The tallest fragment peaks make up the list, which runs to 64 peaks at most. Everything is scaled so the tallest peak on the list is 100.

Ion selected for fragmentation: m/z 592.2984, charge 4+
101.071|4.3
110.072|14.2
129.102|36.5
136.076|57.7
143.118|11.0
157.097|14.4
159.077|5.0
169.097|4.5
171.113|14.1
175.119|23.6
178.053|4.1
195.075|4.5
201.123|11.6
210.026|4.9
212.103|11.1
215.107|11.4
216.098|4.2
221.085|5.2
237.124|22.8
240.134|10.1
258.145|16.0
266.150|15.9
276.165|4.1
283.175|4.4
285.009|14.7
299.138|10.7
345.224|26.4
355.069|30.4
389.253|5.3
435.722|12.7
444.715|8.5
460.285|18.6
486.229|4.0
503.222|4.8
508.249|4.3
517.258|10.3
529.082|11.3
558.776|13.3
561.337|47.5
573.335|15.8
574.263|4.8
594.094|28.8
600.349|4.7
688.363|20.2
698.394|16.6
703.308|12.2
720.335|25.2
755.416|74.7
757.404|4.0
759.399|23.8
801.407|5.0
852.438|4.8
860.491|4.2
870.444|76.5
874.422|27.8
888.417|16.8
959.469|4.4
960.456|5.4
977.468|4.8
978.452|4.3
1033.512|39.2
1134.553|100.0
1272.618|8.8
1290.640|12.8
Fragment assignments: 1134.553 (y10), 870.444 (y8), 755.416 (y7), 136.076 (imm(Y)), 561.337 (y5), 1033.512 (y9), 129.102 (VG-CO internal), 720.335 (b6), 175.119 (y1), 460.285 (y4), 888.417 (b8-H2O), 698.394 (y6), 258.145 (VSA internal), 157.097 (VG internal), 110.072 (imm(H)), 171.113 (b1), 558.776 (b11-NH3^2), 1290.640 (y12), 435.722 (y8^2), 703.308 (b6-NH3), 201.123 (VT internal), 143.118 (a1), 517.258 (y9^2), 240.134 (VSA-H2O internal), 1272.618 (y12-H2O), 444.715 (b8-H2O^2), 960.456 (b9-NH3), 389.253 (y3), 159.077 (b2-NH3^2), 977.468 (b9), 852.438 (y8-H2O), 959.469 (b9-H2O), 508.249 (y9-H2O^2), 101.071 (imm(Q)), 216.098 (SQ internal), 276.165 (y2)
Candidates, best first:
- (ac)-KYSQGNVSAVGVTYDGHTALTR (medium)
Neutral mass: 2365.164 Da

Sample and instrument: The peptides come from proteins digested with trypsin. The mass spectrometer used for acquisition was Q Exactive HF.